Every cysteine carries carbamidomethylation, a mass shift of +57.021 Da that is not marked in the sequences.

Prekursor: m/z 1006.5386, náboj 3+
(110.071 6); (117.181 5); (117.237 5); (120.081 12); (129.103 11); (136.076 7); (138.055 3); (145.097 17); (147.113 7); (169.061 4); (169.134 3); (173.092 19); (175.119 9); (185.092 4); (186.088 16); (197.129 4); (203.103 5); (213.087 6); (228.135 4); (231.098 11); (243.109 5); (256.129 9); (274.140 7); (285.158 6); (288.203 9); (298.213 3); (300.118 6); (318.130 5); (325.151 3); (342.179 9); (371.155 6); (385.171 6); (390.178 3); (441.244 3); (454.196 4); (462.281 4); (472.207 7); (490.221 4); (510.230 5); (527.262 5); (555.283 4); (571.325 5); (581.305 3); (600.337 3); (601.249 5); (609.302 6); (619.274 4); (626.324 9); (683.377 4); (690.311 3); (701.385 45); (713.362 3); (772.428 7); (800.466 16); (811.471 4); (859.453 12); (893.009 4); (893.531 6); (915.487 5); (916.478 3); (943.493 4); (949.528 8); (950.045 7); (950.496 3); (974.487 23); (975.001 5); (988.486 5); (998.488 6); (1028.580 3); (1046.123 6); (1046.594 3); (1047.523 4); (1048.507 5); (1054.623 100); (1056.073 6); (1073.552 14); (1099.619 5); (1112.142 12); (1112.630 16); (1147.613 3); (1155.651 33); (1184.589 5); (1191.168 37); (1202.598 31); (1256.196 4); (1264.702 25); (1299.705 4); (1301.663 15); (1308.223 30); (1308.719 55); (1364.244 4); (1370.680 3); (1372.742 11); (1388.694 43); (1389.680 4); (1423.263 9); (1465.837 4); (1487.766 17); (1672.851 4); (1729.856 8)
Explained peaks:
120.08	immonium F
136.08	immonium Y
145.10	a2+
169.13	PV-CO internal
173.09	b2+
175.12	y1+
185.09	DP-CO internal
197.13	PV internal
203.10	TE-CO internal
213.09	DP internal
231.10	TE internal
256.13	b3-H2O+
274.14	b3+
288.20	y2+
300.12	SDP internal
318.13	TES internal
371.16	ASDP internal
385.17	b4-H2O+
472.21	b5-H2O+
490.22	b5+
571.33	y5+
619.27	b6-H2O+
690.31	b7-H2O+
800.47	y7+
811.47	y15++
893.01	y16++
915.49	y8+
1028.58	y9+
1046.12	y19-NH3++
1054.62	y19++
1099.62	y10+
1112.14	y20++
1155.65	y21++
1191.17	y22++
1256.20	y23-NH3++
1264.70	y23++
1299.71	y24-NH3++
1308.22	y24++
1308.72	y24++ M+1
1364.24	y25-NH3++
1372.74	y25++
1423.26	y26++
1465.84	y14+
Best hit: TATESFASDPILYRPVAVALDTKGPEIR - almost certain
Precursor error: +2.3 ppm | Matched intensity: 53% | Backbone bonds with an ion: 18 of 27 | From protein: Pyruvate kinase PKM (PKM, P14618) | Position in protein: 93-120 | Protein's organism: Homo sapiens | Observed mass: 3016.594 Da

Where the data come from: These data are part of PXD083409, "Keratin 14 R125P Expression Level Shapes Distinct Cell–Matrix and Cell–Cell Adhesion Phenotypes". The material is from Homo sapiens. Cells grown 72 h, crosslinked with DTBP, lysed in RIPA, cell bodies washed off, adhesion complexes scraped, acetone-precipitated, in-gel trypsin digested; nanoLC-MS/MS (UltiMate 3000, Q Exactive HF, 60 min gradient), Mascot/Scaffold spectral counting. Conditions of this sample: material: integrin adhesion complexes from keratinocytes; time: 72 h culture; extract: DTBP-crosslinked integrin adhesion complex isolation, in-gel trypsin digestion. The enzyme used for digestion was trypsin. Acquired on Q Exactive HF.